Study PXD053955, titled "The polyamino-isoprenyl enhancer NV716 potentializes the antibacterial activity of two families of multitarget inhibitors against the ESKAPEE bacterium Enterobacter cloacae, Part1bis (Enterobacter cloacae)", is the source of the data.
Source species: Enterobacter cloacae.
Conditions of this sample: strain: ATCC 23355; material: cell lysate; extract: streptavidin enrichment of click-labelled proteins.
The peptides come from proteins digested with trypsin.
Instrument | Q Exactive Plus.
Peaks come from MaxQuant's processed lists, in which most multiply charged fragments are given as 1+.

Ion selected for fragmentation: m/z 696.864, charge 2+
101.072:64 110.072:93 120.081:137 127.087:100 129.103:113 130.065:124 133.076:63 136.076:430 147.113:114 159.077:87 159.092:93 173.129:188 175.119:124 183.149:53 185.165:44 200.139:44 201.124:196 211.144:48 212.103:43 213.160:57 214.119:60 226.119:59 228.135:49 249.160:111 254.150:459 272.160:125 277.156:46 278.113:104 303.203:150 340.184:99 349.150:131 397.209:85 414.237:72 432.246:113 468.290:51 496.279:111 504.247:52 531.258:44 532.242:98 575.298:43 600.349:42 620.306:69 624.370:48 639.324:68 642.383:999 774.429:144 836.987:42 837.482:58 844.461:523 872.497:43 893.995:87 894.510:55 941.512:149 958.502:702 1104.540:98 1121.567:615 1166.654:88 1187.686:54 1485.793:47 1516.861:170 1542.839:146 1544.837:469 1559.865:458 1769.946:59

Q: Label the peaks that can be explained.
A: y6 642.383; y9 958.502; y10 1121.567; y8 844.461; b3-H2O 254.150; imm Y 136.076; int(SI) 201.124; int(SI-CO) 173.129; y3 303.203; int(YNA) 349.150; b3 272.160; y1 147.113; y4 432.246; y1-H2O 129.103; int(IY-CO) 249.160; int(PLEGV) 496.279; int(YN) 278.113; b5-NH3 532.242; y10-NH3 1104.540; b2 159.077; int(PLEG) 397.209; y4-H2O 414.237; b6 620.306; int(PL-CO) 183.149; y6-H2O 624.370; int(PL) 211.144; int(IY) 277.156; b5-H2O 531.258

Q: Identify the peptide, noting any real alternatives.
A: ASIYNAMPLEGVK
Match probability: 99%